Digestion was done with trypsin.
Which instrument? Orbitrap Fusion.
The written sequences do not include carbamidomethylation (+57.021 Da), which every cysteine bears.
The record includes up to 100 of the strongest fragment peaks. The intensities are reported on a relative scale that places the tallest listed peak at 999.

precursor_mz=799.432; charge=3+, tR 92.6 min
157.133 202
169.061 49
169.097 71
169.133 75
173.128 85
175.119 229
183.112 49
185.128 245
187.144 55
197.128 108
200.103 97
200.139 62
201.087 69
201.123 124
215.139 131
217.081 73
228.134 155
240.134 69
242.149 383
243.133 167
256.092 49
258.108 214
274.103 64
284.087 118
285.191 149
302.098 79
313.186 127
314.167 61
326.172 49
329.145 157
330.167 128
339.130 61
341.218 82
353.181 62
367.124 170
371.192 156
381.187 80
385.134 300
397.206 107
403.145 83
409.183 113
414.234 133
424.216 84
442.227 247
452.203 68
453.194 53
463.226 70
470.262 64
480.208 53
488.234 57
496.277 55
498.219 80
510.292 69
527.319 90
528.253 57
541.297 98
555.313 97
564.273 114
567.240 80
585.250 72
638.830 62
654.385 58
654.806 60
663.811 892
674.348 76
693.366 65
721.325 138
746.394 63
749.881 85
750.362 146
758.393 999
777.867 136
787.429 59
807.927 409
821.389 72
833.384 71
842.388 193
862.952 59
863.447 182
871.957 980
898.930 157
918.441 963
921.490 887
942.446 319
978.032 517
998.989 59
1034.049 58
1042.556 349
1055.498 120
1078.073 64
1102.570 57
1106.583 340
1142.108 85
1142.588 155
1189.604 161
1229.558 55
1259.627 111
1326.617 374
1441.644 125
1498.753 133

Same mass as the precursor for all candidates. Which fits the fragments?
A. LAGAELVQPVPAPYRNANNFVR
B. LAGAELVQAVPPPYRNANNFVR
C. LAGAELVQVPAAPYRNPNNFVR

Candidate C: LAGAELVQVPAAPYRNPNNFVR. The counts of b and y ions that match are 15 for A, 16 for B and 19 for C.

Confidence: confident
Identified fragments:
175.119: y1
746.394: y6
638.830: y10(2+)
674.348: y11(2+)
758.393: y13(2+)
807.927: y14(2+)
871.957: y15(2+)
921.490: y16(2+)
978.032: y17(2+)
1042.556: y18(2+)
1078.073: y19(2+)
1106.583: y20(2+)
1142.108: y21(2+)
185.128: b2
242.149: b3
313.186: b4
442.227: b5
555.313: b6
654.385: b7
1259.627: y10-NH3
1498.753: y13-NH3
749.881: y13-NH3(2+)
863.447: y15-NH3(2+)
1034.049: y18-NH3(2+)
424.216: b5-H2O
157.133: a2
285.191: a4
414.234: a5
527.319: a6
169.097: internal-PA
169.133: internal-VP-CO
197.128: internal-VP
200.103: internal-AGA
200.139: internal-VQ-CO
201.087: internal-AE
215.139: internal-EL-CO
228.134: internal-VQ
240.134: internal-PAA
243.133: internal-EL
258.108: internal-GAE
329.145: internal-AGAE
341.218: internal-LVQ
371.192: internal-GAEL
470.262: internal-ELVQ
Probable co-eluting peptide: EGDTLSLEIDPSSHPAWTGGSSR, 3+, precursor 800.37. Ions: b3 302.098, b4 403.145, y5 463.226, y6 564.273, y8 821.389, y9 918.441, y10 1055.498, y12 1229.558, y13 1326.617, y14 1441.644